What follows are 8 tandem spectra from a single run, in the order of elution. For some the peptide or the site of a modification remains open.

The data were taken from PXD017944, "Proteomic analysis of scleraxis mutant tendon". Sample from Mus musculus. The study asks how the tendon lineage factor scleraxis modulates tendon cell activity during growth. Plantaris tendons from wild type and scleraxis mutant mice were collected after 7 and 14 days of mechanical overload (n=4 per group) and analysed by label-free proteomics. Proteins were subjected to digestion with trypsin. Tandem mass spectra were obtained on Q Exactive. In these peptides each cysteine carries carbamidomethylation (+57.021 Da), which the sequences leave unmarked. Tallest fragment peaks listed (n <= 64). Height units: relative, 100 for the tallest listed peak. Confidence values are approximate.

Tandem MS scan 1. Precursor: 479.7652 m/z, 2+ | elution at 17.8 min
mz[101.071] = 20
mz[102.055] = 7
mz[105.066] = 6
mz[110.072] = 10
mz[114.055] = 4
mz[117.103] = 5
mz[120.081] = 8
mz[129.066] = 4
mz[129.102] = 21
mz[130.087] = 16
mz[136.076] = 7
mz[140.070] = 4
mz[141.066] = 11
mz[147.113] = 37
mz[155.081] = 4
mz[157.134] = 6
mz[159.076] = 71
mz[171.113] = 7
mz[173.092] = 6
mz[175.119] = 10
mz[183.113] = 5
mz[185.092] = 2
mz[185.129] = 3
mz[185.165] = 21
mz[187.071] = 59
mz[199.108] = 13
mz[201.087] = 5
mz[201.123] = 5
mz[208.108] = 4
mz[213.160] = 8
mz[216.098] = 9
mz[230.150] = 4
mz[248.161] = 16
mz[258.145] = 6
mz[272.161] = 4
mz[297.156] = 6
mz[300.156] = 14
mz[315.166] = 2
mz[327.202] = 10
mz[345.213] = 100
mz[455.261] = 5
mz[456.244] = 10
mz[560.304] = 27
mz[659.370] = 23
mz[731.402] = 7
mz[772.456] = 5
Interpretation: DALVSQPTK
Confidence in the match: secure, 99%
Other possibilities: none
Cleavages seen: 6 of 8; Protein: Collagen alpha-1(XIV) chain (Col14a1, Q80X19)
Annotated peaks: 101.071 immonium Q, 129.102 y1-H2O+, 130.087 y1-NH3+, 147.113 y1+, 157.134 internal AL-CO, 159.076 a2+, 171.113 internal PT-CO, 185.129 internal AL, 185.165 internal LV-CO, 187.071 b2+, 199.108 internal PT, 213.160 internal LV, 216.098 internal SQ, 230.150 y2-H2O+, 248.161 y2+, 272.161 a3+, 297.156 internal VSQ-H2O, 300.156 b3+, 315.166 internal VSQ, 327.202 y3-H2O+, 345.213 y3+, 455.261 y4-H2O+, 456.244 y4-NH3+, 560.304 y5+, 659.370 y6+, 772.456 y7+

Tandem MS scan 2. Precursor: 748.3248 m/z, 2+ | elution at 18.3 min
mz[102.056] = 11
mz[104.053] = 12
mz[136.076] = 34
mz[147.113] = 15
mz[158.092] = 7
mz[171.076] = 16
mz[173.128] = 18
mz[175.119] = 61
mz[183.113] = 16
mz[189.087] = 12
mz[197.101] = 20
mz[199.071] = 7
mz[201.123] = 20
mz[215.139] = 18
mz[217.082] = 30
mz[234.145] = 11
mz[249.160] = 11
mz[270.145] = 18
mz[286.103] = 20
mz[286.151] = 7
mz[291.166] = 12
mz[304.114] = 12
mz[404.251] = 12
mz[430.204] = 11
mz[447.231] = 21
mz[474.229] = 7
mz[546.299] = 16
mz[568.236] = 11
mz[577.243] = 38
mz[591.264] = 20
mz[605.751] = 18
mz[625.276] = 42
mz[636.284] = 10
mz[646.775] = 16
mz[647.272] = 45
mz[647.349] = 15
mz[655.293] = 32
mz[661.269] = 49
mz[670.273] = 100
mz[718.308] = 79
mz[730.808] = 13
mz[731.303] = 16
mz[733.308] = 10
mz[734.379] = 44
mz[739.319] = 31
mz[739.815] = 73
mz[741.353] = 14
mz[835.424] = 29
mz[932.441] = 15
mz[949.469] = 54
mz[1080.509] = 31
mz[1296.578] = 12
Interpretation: unidentified

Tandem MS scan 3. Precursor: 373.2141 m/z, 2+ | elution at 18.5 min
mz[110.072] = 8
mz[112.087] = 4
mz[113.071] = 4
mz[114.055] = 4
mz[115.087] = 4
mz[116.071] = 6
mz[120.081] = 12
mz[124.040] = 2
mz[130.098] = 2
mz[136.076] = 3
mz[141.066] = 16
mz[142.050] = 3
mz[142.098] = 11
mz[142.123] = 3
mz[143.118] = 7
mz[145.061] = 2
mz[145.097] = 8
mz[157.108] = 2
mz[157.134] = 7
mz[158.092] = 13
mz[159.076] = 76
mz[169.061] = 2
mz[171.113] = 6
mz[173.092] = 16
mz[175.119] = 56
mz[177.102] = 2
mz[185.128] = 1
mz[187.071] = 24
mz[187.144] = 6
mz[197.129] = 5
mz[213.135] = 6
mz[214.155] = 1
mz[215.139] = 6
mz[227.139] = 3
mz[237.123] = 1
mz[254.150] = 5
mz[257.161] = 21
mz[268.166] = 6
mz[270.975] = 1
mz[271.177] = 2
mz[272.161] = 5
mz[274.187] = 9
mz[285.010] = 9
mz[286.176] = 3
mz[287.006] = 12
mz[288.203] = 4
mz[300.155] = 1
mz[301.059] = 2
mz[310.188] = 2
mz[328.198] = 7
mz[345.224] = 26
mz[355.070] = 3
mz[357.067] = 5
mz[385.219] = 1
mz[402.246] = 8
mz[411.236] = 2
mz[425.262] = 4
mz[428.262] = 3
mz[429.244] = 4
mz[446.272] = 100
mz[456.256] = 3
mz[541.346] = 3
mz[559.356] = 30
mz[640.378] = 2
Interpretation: DAITAVR
Confidence in the match: secure, 99%
Other possibilities: none
Cleavages seen: 5 of 6; Protein: Collagen alpha-3(VI) chain (Col6a3, E9PWQ3)
Annotated peaks: 112.087 immonium R-NH3, 143.118 internal AV-CO, 145.097 internal TA-CO, 157.108 y1-H2O+, 157.134 internal AI-CO, 158.092 y1-NH3+, 159.076 a2+, 169.061 b2-H2O+, 171.113 internal AV, 173.092 internal TA, 175.119 y1+, 185.128 internal AI, 187.071 b2+, 187.144 internal IT-CO, 197.129 internal IT-H2O, 215.139 internal IT, 257.161 y2-NH3+, 268.166 internal AIT-H2O, 271.177 y5-H2O++, 272.161 a3+, 274.187 y2+, 286.176 internal AIT, 300.155 b3+, 328.198 y3-NH3+, 345.224 y3+, 428.262 y4-H2O+, 429.244 y4-NH3+, 446.272 y4+, 541.346 y5-H2O+, 559.356 y5+

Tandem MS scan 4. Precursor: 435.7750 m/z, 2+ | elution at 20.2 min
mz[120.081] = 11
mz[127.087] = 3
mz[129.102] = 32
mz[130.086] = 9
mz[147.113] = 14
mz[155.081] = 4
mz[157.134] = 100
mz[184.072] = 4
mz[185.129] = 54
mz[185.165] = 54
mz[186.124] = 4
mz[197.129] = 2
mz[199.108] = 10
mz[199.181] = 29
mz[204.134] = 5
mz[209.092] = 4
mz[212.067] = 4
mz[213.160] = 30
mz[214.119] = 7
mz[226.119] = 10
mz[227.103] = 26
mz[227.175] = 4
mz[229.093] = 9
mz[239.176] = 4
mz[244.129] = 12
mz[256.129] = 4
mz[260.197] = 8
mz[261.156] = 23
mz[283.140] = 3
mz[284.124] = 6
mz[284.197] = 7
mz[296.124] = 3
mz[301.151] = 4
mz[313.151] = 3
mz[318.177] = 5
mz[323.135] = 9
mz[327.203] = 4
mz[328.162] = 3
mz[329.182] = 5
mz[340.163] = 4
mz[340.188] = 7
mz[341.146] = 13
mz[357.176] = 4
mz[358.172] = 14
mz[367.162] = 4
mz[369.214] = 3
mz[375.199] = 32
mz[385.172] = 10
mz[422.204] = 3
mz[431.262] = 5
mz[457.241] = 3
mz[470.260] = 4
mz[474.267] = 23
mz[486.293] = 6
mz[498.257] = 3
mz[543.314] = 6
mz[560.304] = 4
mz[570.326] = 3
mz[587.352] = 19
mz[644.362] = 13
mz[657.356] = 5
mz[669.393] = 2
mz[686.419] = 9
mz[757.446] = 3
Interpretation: unidentified

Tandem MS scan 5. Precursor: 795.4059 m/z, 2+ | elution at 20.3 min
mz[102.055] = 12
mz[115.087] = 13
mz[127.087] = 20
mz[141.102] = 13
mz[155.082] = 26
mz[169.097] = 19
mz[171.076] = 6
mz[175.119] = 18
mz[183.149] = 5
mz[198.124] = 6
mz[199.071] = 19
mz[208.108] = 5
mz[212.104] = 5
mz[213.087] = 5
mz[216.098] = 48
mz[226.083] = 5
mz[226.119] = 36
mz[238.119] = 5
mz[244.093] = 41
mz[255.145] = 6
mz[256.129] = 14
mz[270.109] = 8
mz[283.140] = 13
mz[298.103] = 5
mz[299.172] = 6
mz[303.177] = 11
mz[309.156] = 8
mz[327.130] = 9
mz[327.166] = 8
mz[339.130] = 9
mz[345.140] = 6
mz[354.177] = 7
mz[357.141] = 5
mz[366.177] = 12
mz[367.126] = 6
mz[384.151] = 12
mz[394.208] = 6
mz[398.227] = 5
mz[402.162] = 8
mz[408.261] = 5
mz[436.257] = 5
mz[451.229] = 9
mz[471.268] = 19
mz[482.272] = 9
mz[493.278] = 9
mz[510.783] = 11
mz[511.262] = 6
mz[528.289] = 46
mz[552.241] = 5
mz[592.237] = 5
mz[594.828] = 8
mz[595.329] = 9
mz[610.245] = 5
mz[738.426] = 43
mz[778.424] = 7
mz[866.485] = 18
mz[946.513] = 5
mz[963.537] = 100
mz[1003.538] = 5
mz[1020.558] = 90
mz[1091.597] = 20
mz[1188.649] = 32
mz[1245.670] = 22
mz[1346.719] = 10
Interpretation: unknown

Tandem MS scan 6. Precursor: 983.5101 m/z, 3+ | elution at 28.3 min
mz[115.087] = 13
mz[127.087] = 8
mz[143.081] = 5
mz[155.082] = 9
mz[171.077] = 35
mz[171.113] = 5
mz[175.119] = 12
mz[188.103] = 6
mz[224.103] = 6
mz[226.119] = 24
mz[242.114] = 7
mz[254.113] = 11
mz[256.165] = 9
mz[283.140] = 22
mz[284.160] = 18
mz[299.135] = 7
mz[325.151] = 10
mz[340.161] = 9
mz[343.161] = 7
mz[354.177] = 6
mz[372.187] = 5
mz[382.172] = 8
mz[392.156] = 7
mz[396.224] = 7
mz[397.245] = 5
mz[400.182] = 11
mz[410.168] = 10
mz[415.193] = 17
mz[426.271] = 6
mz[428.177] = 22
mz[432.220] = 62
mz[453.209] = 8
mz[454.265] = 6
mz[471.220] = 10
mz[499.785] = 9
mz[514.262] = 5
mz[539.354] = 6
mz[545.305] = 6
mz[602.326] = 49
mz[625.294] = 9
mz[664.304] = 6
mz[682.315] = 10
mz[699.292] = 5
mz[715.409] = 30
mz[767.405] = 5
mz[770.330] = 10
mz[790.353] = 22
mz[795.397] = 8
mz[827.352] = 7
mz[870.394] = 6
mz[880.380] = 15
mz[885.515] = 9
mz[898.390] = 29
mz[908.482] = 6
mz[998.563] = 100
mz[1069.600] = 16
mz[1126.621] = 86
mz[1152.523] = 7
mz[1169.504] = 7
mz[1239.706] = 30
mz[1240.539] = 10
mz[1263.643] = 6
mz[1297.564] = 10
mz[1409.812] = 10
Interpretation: none found

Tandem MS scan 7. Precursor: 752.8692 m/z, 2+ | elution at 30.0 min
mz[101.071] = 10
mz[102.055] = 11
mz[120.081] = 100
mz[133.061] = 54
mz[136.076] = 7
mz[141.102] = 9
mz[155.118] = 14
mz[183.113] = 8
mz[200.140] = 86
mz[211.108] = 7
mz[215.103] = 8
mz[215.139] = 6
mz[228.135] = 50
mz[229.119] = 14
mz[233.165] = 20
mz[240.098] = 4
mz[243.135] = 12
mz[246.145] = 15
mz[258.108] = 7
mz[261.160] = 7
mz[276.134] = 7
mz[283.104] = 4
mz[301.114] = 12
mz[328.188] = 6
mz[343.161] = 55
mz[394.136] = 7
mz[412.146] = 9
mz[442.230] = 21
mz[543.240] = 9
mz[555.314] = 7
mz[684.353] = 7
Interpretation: unknown

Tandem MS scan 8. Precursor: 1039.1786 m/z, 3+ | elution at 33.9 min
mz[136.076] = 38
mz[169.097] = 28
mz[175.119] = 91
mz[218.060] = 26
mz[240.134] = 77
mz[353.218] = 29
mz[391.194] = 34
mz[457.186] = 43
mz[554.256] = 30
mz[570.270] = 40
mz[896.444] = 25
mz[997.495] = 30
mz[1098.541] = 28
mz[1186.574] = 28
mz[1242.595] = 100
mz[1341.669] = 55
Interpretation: GCPAALPLSNLYETMGVVGSTTTQLYTDR
Confidence in the match: probable, 90%
Other possibilities: none
Cleavages seen: 11 of 28; Protein: Transforming growth factor-beta-induced protein ig-h3 (Tgfbi, P82198)
Annotated peaks: 136.076 immonium Y, 169.097 internal PA, 175.119 y1+, 218.060 b2+, 240.134 internal PAA, 353.218 internal PAAL, 391.194 y3+, 457.186 b5+, 554.256 y4+, 570.270 b6+, 896.444 y7+, 997.495 y8+, 1098.541 y9+, 1242.595 y11+, 1341.669 y12+